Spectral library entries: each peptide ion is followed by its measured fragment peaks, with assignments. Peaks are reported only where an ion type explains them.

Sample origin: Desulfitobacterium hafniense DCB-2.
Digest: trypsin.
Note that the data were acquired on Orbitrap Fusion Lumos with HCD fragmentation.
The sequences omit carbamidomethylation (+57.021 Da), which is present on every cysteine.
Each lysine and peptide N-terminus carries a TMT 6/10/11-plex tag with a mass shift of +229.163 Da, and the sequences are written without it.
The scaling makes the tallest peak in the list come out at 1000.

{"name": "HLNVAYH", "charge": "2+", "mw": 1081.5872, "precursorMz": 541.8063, "peak_mz": [110.072, 136.077, 156.078, 230.172, 301.133, 319.143, 339.238, 347.219, 367.233, 480.318, 566.366, 594.361, 665.435, 693.430, 736.473, 764.467, 899.538, 927.532], "intensity": [534, 171, 1000, 327, 76, 140, 50, 91, 296, 165, 50, 490, 149, 291, 43, 310, 75, 56], "ann": ["immonium H", "immonium Y", "y1", "cleaved tag", "y2-H2O", "y2", "a1", "b4 2+", "b1", "b2", "a3", "b3", "a4", "b4", "a5", "b5", "a6", "b6"]}
Posterior probability: 99%